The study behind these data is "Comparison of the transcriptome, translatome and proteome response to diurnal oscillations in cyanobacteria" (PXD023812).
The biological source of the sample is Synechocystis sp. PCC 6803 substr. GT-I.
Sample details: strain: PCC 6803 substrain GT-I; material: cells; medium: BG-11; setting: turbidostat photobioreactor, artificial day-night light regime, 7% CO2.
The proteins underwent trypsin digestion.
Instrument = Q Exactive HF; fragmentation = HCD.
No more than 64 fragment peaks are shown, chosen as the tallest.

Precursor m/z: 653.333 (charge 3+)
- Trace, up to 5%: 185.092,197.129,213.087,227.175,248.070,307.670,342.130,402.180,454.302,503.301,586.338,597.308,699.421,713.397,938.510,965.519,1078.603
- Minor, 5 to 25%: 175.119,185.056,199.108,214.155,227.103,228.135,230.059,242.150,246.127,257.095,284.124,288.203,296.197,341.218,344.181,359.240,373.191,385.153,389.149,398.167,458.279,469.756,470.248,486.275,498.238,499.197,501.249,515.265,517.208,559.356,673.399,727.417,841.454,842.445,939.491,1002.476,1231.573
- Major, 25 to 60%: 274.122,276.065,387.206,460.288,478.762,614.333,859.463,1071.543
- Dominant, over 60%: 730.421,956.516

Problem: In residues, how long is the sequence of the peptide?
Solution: Number of residues: 17.

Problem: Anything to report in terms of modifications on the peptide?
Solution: Yes. Mods: carbamidomethylation on C2 and carbamidomethylation on C7.

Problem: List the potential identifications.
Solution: LC[Carbamidomethyl]LVQIC[Carbamidomethyl]DPEGNVTALR
Match confidence: 99%
Lower-ranked matches: none close

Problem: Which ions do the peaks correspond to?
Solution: 175.119 y1; 185.092 int(DP-CO); 199.108 int(PE-CO); 213.087 int(DP); 214.155 int(QI-CO); 227.103 int(PE); 228.135 int(VQ); 242.150 int(QI); 246.127 a2; 248.070 int(C[Carbamidomethyl]D-CO); 274.122 b2; 276.065 int(C[Carbamidomethyl]D); 284.124 int(PEG); 288.203 y2; 341.218 int(LVQ); 342.130 int(DPE); 359.240 y3; 373.191 int(C[Carbamidomethyl]LV); 387.206 b3; 389.149 int(IC[Carbamidomethyl]D); 398.167 int(PEGN); 402.180 int(QIC[Carbamidomethyl]); 454.302 int(LVQI); 458.279 a4; 460.288 y4; 469.756 y9-H2O++; 470.248 y9-NH3++; 478.762 y9++; 486.275 b4; 501.249 int(C[Carbamidomethyl]LVQ); 517.208 int(QIC[Carbamidomethyl]D); 559.356 y5; 586.338 a5; 597.308 b5-NH3; 614.333 b5; 673.399 y6; 699.421 a6; 713.397 y7-NH3; 727.417 b6; 730.421 y7; 841.454 y8-H2O; 859.463 y8; 938.510 y9-H2O; 939.491 y9-NH3; 956.516 y9; 1002.476 b8; 1071.543 y10; 1231.573 y11

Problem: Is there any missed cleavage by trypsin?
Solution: No, none.

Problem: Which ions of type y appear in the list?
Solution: y1, y2, y3, y4, y5, y6, y7, y8, y9, y10 and y11.

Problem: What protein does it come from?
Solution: Ribonuclease D (rnd, Q55641), residues 47 to 63.